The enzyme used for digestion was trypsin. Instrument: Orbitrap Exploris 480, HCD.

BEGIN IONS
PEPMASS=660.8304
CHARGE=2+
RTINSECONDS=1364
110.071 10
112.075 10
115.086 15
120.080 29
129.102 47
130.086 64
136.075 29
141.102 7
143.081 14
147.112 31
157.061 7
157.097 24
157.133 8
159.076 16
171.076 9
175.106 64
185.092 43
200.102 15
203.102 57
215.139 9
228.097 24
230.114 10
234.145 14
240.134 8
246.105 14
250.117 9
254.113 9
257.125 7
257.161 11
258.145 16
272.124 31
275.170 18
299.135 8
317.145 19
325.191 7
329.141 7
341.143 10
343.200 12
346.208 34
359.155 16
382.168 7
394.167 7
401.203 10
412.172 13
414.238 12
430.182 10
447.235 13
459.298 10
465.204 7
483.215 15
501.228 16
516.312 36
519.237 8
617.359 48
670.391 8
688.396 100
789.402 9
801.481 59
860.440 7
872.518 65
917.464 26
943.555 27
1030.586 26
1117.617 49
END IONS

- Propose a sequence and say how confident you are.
  AAGGFGANNDLVSK
Confidence: 99%

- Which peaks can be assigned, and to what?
  115.09,a2+
120.08,imm. F
129.10,y1-H2O+
130.09,y1-NH3+
143.08,b2+
147.11,y1+
200.10,b3+
234.15,y2+
257.13,b4+
789.40,y7+
860.44,y8+
917.46,y9+

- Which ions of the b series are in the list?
  b2, b3 and b4.

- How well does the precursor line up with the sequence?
  Since the calculated m/z is 660.8308, the error works out to -0.6 ppm.

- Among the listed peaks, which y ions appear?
  y1, y2, y7, y8 and y9.